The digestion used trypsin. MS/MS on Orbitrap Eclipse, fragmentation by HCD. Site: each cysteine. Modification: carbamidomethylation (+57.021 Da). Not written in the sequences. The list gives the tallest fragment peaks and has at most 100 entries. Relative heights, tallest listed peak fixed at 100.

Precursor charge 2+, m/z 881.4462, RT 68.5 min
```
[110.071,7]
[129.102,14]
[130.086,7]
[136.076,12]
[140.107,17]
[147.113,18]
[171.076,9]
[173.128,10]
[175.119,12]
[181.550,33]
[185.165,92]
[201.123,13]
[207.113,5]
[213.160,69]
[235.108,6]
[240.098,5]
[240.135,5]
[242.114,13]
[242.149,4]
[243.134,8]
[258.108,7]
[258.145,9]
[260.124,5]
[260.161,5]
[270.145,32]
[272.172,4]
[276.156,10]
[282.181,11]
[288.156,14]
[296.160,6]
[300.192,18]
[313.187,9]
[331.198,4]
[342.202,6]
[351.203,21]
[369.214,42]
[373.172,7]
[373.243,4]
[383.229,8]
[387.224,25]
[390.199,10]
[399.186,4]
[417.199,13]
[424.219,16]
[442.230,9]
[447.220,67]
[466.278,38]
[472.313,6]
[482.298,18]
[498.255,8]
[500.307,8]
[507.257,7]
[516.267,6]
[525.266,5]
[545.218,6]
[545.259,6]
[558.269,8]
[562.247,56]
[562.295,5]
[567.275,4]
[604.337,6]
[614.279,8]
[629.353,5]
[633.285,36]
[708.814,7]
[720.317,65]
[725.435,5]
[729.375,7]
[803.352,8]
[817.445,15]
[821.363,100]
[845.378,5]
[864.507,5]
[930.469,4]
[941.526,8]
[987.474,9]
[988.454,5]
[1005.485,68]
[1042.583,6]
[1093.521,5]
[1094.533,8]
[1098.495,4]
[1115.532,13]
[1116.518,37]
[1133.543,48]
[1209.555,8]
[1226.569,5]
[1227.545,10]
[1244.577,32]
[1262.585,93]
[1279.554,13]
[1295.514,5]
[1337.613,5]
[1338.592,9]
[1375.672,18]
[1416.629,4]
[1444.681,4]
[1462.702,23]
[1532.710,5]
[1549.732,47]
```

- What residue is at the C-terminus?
  Lysine [K].

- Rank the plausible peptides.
  VISSIEQK(prop)TSADGNEK
Probability: 0.90

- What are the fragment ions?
  821.363 y8
1262.585 y11
185.165 a2
213.160 b2
1005.485 y9
447.220 y4
720.317 y7
562.247 y5
1133.543 y10
1549.732 y14
369.214 b4-H2O
1116.518 y10-NH3
633.285 y6
1244.577 y11-H2O
270.145 int(ISS-H2O)
387.224 b4
1462.702 y13
1375.672 y12
147.113 y1
482.298 b5-H2O
300.192 b3
424.219 int(EQK(prop)-H2O)
129.102 y1-H2O
288.156 int(ISS)
242.114 int(TSA-H2O)
201.123 int(IS)
417.199 int(SSIE)
1115.532 y10-H2O
282.181 b3-H2O
276.156 y2
173.128 int(IS-CO)
390.199 y3
258.145 y2-H2O
442.230 int(EQK(prop))
987.474 y9-H2O
313.187 int(QK(prop))
558.269 y10-H2O^2+
803.352 y8-H2O
243.134 int(IE)
941.526 b8
500.307 b5
130.086 y1-NH3
373.172 y3-NH3
258.108 int(EQ)
1042.583 b9
472.313 a5
545.218 y5-NH3
1532.710 y14-NH3
240.098 int(EQ-H2O)
988.454 y9-NH3
260.124 int(TSA)
629.353 b6
567.275 y10^2+
1444.681 y13-H2O

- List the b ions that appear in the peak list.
  b2, b3, b4, b5, b6, b8 and b9.

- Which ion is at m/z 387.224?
  The ion at m/z 387.224 is b4, corresponding to the first 4 residues (VISS), charge 1+.